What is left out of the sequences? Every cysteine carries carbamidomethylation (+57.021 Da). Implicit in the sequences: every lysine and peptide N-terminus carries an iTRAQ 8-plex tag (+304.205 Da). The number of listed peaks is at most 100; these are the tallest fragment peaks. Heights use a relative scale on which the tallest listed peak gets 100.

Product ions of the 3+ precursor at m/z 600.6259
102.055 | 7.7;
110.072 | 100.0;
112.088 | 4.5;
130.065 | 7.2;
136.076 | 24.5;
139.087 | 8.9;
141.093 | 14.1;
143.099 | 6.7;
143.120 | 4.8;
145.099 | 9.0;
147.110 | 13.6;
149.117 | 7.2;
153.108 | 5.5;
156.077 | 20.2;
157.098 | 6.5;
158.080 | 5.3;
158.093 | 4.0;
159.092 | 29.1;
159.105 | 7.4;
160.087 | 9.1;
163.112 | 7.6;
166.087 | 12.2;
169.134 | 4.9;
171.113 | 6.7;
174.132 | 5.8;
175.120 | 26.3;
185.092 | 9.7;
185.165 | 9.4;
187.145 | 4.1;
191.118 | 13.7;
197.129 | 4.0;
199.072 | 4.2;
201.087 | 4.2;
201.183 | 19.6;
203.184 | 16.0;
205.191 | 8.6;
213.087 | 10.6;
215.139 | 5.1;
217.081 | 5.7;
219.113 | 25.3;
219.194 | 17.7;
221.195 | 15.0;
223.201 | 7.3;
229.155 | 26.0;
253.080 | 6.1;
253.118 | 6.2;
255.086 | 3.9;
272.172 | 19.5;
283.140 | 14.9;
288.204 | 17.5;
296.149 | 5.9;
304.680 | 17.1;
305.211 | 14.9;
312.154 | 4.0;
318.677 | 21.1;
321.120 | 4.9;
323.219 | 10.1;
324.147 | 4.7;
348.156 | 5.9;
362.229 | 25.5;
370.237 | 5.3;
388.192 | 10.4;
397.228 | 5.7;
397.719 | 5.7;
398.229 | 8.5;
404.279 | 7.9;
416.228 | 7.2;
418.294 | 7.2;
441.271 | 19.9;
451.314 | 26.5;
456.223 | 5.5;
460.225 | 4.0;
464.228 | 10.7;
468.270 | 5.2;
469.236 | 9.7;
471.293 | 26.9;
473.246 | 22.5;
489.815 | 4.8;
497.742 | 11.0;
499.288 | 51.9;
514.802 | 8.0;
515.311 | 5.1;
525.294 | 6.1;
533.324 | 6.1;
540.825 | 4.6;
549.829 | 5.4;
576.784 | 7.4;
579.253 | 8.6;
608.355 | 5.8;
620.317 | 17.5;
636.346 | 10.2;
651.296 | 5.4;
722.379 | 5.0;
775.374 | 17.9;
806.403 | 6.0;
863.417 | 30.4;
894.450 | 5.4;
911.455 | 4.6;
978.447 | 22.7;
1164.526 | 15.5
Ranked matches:
1. GHHWDGWFGPSGR: firm
Modified residues: only the fixed ones
Formula: C76[13C]7H110N25[15N]O20
Error: -2.0 ppm
Share of listed intensity explained: 41%
Bonds covered: 11 of 12
Protein: Putative arylsulfatase B (C7M84_019351, A0A3R7LZ14)
Protein positions: 402-414
Taxon: Penaeus vannamei
Neutral mass: 1798.856 Da
Termini: one end was not made by the enzyme
Peak identities: immonium H 110.072 | immonium R-NH3 112.088 | y1-NH3 158.093 | immonium W 159.092 | y3++ 160.087 | y1 175.120 | cleaved tag 305.211 | b3++ 318.677 | b1 362.229 | y4 416.228 | y5-NH3 456.223 | b5-H2O++ 460.225 | b5++ 469.236 | a2 471.293 | y5 473.246 | b6++ 497.742 | b2 499.288 | a3 608.355 | y6 620.317 | b3 636.346 | y11++ 651.296 | y7 806.403 | y8 863.417 | y9 978.447 | y10 1164.526

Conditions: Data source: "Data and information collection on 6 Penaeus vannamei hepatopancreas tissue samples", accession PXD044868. Origin (species): Penaeus vannamei. Experimental condition: material: hepatopancreas; treatment: white spot syndrome virus infection; time: 12 h post infection. Digestion was done with trypsin. Recorded on Q Exactive HF.